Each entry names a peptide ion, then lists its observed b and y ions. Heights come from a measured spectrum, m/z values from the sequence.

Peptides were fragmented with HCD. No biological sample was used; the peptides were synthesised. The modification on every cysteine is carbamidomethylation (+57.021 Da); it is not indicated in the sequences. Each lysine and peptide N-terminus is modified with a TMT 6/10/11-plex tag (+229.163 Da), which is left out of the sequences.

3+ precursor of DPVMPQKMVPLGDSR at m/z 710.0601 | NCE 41
```
• 175.119/0.22 "y1"
• 262.151/1.00 "y2"
• 345.197/0.56 "b1"
• 434.199/0.02 "y4"
• 442.250/0.12 "b2"
• 541.318/0.31 "b3"
• 616.355/0.04 "y9^2+"
• 627.868/0.22 "b7^2+"
• 644.336/0.38 "y6"
• 672.359/0.34 "b4"
• 693.388/0.19 "b8^2+"
• 728.911/0.29 "y11^2+"
• 742.922/0.12 "b9^2+"
• 743.405/0.13 "y7"
• 794.431/0.11 "y12^2+"
• 874.445/0.11 "y8"
• 892.492/0.16 "y14^2+"
• 897.470/0.04 "b6"
• 934.015/0.04 "b13^2+"
• 1231.703/0.05 "y9"
• 1456.814/0.12 "y11"
```

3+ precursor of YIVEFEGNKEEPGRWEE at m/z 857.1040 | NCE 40
```
• 148.060/0.03 "y1"
• 393.234/1.00 "b1"
• 463.182/0.02 "y3"
• 506.318/0.61 "b2"
• 605.386/0.35 "b3"
• 619.283/0.04 "y4"
• 676.305/0.04 "y5"
• 694.854/0.04 "y9^2+"
• 734.429/0.40 "b4"
• 751.875/0.02 "y10^2+"
• 769.935/0.06 "b9^2+"
• 773.358/0.64 "y6"
• 780.386/0.11 "y11^2+"
• 834.456/0.13 "b10^2+"
• 844.908/0.02 "y12^2+"
• 881.497/0.12 "b5"
• 898.977/0.12 "b11^2+"
• 902.400/0.11 "y7"
• 918.442/0.07 "y13^2+"
• 976.014/0.02 "b13^2+"
• 982.963/0.05 "y14^2+"
• 1010.540/0.08 "b6"
• 1032.497/0.05 "y15^2+"
• 1067.561/0.03 "b7"
• 1089.039/0.03 "y16^2+"
• 1181.604/0.04 "b8"
• 1559.765/0.01 "y11"
```

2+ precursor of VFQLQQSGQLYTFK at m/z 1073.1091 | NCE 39
```
• 329.239/0.72 "b1"
• 376.276/1.00 "y1"
• 476.307/0.52 "b2"
• 523.344/0.44 "y2"
• 604.366/0.97 "b3"
• 624.392/0.39 "y3"
• 717.450/0.40 "b4"
• 787.455/0.40 "y4"
• 845.508/0.43 "b5"
• 900.539/0.17 "y5"
• 973.567/0.16 "b6"
• 1085.619/0.15 "y7"
• 1172.651/0.19 "y8"
• 1245.679/0.15 "b9"
```

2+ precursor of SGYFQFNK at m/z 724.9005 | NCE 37
```
• 317.202/0.45 "b1"
• 374.224/0.61 "b2"
• 376.276/0.67 "y1"
• 490.319/0.63 "y2"
• 537.287/1.00 "b3"
• 538.292/0.21 "y6^2+"
• 637.387/0.70 "y3"
• 684.355/0.67 "b4"
• 765.446/0.35 "y4"
• 812.414/0.80 "b5"
• 912.514/0.33 "y5"
• 959.482/0.25 "b6"
• 1073.525/0.19 "b7"
• 1132.599/0.18 "y7"
```